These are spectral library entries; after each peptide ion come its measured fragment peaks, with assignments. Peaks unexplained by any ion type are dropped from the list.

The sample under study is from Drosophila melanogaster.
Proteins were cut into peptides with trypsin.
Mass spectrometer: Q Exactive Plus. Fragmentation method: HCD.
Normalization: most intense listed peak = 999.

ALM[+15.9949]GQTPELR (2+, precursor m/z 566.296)
84.045:193 (imm(E-18))
86.097:999 (imm(L/I))
101.071:270 (imm(Q))
102.055:99 (imm(E))
112.087:59 (imm(R-17))
157.134:439 (a(2))
175.119:283 (y(1))
185.129:291 (b(2))
268.165:67 (b(3)-64)
288.203:186 (y(2))
332.164:205 (b(3))
333.123:109 (int(M[+15.9949]GQ))
442.236:125 (y(8)-64(2+))
465.230:68 (y(8)-18(2+))
465.723:50 (y(8)-17(2+))
474.234:197 (y(8)(2+))
497.273:48 (y(4)-17)
514.299:440 (y(4))
530.777:44 (y(9)(2+))
534.296:152 (precursor-64(2+))
615.347:320 (y(5))
743.401:134 (y(6))
782.415:46 (y(7)-18)
800.426:851 (y(7))
947.464:242 (y(8))
Match confidence: high

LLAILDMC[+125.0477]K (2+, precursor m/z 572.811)
84.081:79 (imm(K-17))
86.097:999 (imm(L/I))
88.040:17 (imm(D))
129.102:107 (y(1)-18)
130.087:37 (y(1)-17)
147.113:59 (y(1))
157.134:132 (int(LA-28))
185.129:58 (int(LA))
199.181:462 (a(2))
201.123:19 (int(LD-28))
227.175:263 (b(2))
229.118:19 (int(LD))
298.212:97 (b(3))
375.169:62 (y(2))
413.240:32 (int(AILD))
506.211:64 (y(3))
621.237:81 (y(4))
734.320:108 (y(5))
847.404:83 (y(6))
918.443:352 (y(7))
1031.527:46 (y(8))
Match confidence: high

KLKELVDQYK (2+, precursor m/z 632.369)
101.071:54 (imm(Q))
101.108:42 (a(1))
102.056:32 (imm(E))
129.102:999 (y(1)-18)
130.087:85 (y(1)-17)
136.076:66 (imm(Y))
147.113:222 (y(1))
224.176:59 (b(2)-18)
225.159:39 (b(2)-17)
242.187:142 (b(2))
310.176:86 (y(2))
370.281:35 (b(3))
371.230:41 (int(LKE))
420.224:53 (y(3)-18)
421.207:62 (y(3)-17)
438.235:115 (y(3))
481.314:42 (b(4)-18)
499.325:44 (b(4))
511.780:204 (y(8)(2+))
553.261:61 (y(4))
568.322:50 (y(9)(2+))
623.364:98 (precursor-18(2+))
623.856:218 (precursor-17(2+))
652.330:106 (y(5))
711.477:66 (b(6))
765.412:157 (y(6))
826.504:112 (b(7))
876.445:131 (y(7)-18)
894.455:207 (y(7))
954.565:65 (b(8))
1022.551:263 (y(8))
1117.625:41 (b(9))
1135.633:222 (y(9))
Match confidence: high

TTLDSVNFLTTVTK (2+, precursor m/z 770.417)
120.081:124 (imm(F))
129.103:406 (y(1)-18)
130.086:467 (y(1)-17)
147.113:213 (y(1))
175.108:599 (a(2))
183.113:54 (int(TV-18))
185.092:515 (b(2)-18)
187.145:150 (int(TL-28))
201.124:86 (int(TV))
203.103:888 (b(2))
215.139:153 (int(TL))
229.119:189 (int(LD))
248.161:396 (y(2))
298.139:56 (int(LDS-18))
298.176:582 (b(3)-18)
301.151:55 (int(SVN))
312.156:59 (int(TLD-18))
316.150:117 (int(LDS))
330.166:96 (int(TLD))
347.230:141 (y(3))
413.203:111 (b(4)-18)
431.214:188 (b(4))
448.277:262 (y(4))
500.234:147 (b(5)-18)
518.247:76 (b(5))
549.325:338 (y(5))
599.303:91 (b(6)-18)
660.369:61 (y(12)-18(2+))
662.409:406 (y(6))
809.477:300 (y(7))
923.519:999 (y(8))
1022.588:388 (y(9))
1109.621:501 (y(10))
1207.625:74 (y(11)-17)
1224.647:959 (y(11))
1319.725:58 (y(12)-18)
1320.718:82 (y(12)-18 isotope)
1337.734:548 (y(12))
Match confidence: high